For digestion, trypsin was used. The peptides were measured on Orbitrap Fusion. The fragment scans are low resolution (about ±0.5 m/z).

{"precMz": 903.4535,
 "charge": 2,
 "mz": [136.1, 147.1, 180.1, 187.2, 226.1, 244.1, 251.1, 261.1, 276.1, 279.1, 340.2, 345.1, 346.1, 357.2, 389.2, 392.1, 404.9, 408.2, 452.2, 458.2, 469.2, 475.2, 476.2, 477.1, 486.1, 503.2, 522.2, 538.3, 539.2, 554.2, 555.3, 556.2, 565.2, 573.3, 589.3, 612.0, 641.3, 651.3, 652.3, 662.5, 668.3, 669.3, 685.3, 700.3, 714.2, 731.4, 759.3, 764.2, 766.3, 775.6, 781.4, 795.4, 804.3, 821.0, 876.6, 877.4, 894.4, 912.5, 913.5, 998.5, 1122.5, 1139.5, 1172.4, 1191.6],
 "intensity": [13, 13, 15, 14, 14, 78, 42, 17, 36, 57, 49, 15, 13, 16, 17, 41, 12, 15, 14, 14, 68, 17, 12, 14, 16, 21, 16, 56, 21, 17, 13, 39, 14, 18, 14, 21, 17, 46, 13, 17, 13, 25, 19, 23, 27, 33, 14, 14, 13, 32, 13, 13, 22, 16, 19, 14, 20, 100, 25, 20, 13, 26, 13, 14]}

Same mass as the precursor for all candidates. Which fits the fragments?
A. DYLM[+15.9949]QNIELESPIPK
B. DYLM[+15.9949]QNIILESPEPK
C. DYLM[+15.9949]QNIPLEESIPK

C, namely DYLM[+15.9949]QNIPLEESIPK.

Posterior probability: 99%
Fragment ions:
m/z 136.1: immonium Y
m/z 147.1: y1
m/z 226.1: y2-H2O
m/z 244.1: y2
m/z 251.1: a2
m/z 261.1: b2-H2O
m/z 279.1: b2
m/z 340.2: y3-NH3
m/z 357.2: y3
m/z 392.1: b3
m/z 408.2: y7^2
m/z 539.2: b4
m/z 556.2: y5-NH3
m/z 573.3: y5
m/z 685.3: y6-NH3
m/z 764.2: b6-NH3
m/z 781.4: b6
m/z 912.5: y8
m/z 913.5: y8 isotope
m/z 1122.5: y10-NH3
m/z 1139.5: y10